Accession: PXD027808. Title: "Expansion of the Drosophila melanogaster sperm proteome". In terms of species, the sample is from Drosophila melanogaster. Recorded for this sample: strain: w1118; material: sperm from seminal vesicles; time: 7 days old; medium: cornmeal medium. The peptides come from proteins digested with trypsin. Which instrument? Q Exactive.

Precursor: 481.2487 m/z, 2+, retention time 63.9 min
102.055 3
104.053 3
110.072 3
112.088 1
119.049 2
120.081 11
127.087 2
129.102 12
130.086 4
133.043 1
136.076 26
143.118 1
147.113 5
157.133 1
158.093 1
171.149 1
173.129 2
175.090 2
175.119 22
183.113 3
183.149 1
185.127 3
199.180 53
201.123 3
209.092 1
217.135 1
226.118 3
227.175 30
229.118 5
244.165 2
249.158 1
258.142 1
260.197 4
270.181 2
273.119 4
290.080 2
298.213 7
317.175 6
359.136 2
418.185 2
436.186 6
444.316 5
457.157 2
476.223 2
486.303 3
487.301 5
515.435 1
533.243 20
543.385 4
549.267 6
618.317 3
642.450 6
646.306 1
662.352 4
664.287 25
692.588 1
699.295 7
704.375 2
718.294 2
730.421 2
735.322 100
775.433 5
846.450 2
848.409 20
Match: ILAMGWDR (99%)
Modified residues: none; Formula: C43H68N12O11S; Mass error: -2.4 ppm; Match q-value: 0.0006; Measured neutral mass: 960.483 Da
Ion assignments:
104.053: immonium M
112.088: immonium R-NH3
157.133: internal-LA-CO
158.093: y1-NH3
175.119: y1
185.127: internal-LA
199.180: a2
227.175: b2
273.119: y2-NH3
298.213: b3
359.136: internal-GWD
476.223: y3
533.243: y4
664.287: y5
718.294: y6-NH3
735.322: y6
848.409: y7